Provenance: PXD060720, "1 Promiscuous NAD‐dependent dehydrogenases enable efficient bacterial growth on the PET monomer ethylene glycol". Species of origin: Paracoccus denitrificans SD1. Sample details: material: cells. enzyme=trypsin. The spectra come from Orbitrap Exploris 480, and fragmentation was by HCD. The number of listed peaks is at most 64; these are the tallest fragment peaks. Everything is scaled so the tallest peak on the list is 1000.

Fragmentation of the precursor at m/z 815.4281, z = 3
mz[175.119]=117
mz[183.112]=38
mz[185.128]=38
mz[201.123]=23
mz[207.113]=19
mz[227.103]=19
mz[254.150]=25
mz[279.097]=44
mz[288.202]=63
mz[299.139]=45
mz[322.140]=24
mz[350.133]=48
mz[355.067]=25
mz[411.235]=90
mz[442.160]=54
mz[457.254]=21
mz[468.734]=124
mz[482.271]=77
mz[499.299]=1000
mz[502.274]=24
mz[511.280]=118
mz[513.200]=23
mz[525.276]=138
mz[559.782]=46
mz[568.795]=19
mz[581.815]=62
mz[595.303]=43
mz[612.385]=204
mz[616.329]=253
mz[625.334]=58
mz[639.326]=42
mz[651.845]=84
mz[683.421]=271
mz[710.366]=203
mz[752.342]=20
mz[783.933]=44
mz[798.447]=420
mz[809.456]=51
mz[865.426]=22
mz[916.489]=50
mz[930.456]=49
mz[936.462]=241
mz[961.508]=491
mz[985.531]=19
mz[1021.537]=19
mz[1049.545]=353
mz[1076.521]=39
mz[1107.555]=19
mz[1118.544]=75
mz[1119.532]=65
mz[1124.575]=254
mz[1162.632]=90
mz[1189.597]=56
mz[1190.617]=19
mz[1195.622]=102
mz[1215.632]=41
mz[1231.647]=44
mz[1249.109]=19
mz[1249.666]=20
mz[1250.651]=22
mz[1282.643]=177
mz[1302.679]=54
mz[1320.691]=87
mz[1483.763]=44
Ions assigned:
y1 175.119
y4 499.299
y5 612.385
y6 683.421
y7 798.447
y8 961.508
y9 1124.575
y10 1195.622
y11 1282.643
y18 2+ 1021.537
b2 185.128
b5 502.274
b6 639.326
b7 710.366
b9 936.462
b9 2+ 468.734
b10 1049.545
b10 2+ 525.276
b11 1162.632
b11 2+ 581.815
b12 1249.666
b12 2+ 625.334
b13 1320.691
b14 1483.763
y4-NH3 482.271
y9-NH3 1107.555
b12-H2O 1231.647
b12-H2O 2+ 616.329
b13-H2O 1302.679
b13-H2O 2+ 651.845
internal IS-H2O 183.112
internal IS 201.123
internal PE 227.103
internal YD 279.097
internal SAY 322.140
internal YDA 350.133
internal YYD 442.160
internal AYYD 513.200
Rank 1: LAM[Oxidation]AVHAPEIISAYYDAIPLNR
ID confidence: high, 99%
Precursor error: +2.2 ppm
Bond coverage: 16 of 21
Source protein: Short-chain dehydrogenase/reductase SDR (Pden_4822, A1BBI9)
Organism: Paracoccus denitrificans
Residues whose order the peaks leave open: L1-A2, M3-A4, P8-E9, P19-N21